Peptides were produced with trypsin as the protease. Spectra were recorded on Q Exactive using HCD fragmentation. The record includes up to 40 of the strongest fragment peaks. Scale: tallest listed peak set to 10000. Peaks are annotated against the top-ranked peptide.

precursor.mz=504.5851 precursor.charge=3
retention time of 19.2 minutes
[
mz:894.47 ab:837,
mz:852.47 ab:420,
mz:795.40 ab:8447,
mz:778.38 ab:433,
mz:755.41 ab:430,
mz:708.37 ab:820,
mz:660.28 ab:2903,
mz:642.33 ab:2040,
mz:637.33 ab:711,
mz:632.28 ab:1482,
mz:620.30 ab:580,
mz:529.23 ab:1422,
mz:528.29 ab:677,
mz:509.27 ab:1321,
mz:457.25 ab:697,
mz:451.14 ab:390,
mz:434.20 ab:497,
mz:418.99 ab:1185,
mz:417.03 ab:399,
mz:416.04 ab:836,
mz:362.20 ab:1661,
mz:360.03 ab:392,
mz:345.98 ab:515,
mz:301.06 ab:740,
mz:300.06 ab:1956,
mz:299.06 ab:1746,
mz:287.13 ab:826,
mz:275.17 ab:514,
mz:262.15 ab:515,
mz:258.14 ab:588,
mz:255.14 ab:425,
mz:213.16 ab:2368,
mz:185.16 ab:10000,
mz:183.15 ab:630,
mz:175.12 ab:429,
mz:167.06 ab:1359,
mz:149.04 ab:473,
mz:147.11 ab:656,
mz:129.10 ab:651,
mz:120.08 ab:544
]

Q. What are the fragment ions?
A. 175.12 [y(1)], 457.25 [y(4)], 528.29 [y(5)], 642.33 [y(6)], 755.41 [y(7)], 852.47 [y(8)], 529.23 [b(5)], 660.28 [b(6)], 255.14 [y(2)-NH3], 632.28 [a(6)]

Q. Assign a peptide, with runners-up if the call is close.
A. RGEEGMPLNAANPR (near certain, 99%)

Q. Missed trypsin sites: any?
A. 1, located after R1.

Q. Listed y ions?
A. y1, y4, y5, y6, y7 and y8.

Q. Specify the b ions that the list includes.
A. b5 and b6.

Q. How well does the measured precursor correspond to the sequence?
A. m/z calculated: 504.5843. Resulting error: +1.6 ppm.